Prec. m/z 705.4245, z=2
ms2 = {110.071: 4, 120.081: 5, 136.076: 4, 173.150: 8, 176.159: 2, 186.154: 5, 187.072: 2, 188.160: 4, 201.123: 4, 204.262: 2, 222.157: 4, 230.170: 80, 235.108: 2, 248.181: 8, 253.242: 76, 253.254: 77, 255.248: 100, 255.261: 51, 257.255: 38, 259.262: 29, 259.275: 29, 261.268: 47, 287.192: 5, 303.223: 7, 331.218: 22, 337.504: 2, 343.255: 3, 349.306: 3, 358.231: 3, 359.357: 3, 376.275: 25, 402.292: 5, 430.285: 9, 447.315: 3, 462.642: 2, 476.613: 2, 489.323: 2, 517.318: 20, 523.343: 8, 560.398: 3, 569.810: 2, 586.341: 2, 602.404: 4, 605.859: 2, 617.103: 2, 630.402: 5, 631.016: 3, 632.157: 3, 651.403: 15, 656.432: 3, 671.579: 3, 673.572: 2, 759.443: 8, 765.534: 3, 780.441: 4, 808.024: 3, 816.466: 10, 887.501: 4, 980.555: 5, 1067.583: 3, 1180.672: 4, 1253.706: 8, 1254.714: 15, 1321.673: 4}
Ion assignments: y1+ at 376.275, y2+ at 523.343, y4+ at 651.403, y5+ at 780.441, y7+ at 980.555, b1+ at 331.218, b2+ at 430.285, b3+ at 517.318, b4+ at 630.402, b5+ at 759.443, b6+ at 816.466, b7+ at 887.501, a1+ at 303.223, a2+ at 402.292, a3+ at 489.323, a4+ at 602.404, immonium F at 120.081, tag ion at 230.170
Ranking:
1. [+229.1629]-TVSLEGAFK[+229.1629] (confidence 99%)
PTMs: a TMT 6/10/11-plex tag on the N-terminus and a TMT 6/10/11-plex tag on K9
Share of listed intensity explained: 29%
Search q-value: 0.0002
Residues the ladder does not order: none

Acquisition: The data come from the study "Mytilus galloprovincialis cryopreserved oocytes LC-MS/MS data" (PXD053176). The sample material stems from Mytilus galloprovincialis. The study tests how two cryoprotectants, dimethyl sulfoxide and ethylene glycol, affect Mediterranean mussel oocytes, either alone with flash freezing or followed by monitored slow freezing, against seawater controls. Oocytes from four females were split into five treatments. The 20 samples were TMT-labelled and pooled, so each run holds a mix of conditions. Recorded for this sample: material: oocytes; multiplexed conditions: seawater control, DMSO 1.5 M, ethylene glycol 1.5 M, each cryoprotectant with flash freezing or monitored slow freezing; fraction: 6. The sample was digested using trypsin. Instrument = LTQ Orbitrap Elite.